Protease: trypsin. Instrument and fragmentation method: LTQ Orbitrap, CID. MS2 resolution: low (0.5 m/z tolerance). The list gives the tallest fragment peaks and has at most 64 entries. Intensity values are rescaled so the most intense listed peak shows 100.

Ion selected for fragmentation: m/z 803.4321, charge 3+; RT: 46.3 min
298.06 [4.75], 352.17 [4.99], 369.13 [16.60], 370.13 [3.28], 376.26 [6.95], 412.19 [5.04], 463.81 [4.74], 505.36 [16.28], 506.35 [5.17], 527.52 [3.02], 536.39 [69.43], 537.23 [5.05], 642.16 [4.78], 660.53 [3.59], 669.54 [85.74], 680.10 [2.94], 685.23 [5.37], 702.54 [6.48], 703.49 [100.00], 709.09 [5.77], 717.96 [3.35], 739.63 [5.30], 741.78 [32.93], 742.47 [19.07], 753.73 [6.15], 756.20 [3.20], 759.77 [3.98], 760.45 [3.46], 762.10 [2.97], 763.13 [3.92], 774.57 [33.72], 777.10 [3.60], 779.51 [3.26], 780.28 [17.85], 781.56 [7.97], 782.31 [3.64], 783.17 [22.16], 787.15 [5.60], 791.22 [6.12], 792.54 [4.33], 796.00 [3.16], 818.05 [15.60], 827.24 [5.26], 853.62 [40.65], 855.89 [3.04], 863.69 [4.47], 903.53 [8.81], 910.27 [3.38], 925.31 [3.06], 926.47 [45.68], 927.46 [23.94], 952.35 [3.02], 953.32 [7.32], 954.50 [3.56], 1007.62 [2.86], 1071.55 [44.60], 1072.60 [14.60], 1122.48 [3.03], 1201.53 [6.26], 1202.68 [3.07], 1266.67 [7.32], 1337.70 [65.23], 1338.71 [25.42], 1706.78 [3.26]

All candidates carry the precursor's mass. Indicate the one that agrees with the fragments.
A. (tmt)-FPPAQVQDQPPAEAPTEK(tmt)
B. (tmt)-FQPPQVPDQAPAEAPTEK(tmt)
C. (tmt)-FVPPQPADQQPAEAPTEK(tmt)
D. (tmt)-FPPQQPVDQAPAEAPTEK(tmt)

B
Tally of matched b and y ions: 10 for A, 16 for B, 9 for C and 14 for D.

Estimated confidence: 0.99
Explained peaks: 376.26 is y1, 505.36 is y2, 703.49 is y4, 774.57 is y5, 903.53 is y6, 1071.55 is y8, 536.39 is y8^2+, 741.78 is y12^2+, 926.47 is b6, 1266.67 is b9, 1337.70 is b10, 669.54 is b10^2+, 717.96 is b11^2+, 818.05 is b13^2+, 853.62 is b14^2+, 1007.62 is y17-H2O^2+, 660.53 is b10-H2O^2+, 709.09 is b11-H2O^2+, 506.35 is y2 13C, 927.46 is b6 13C, 1072.60 is y8 13C, 1338.71 is b10 13C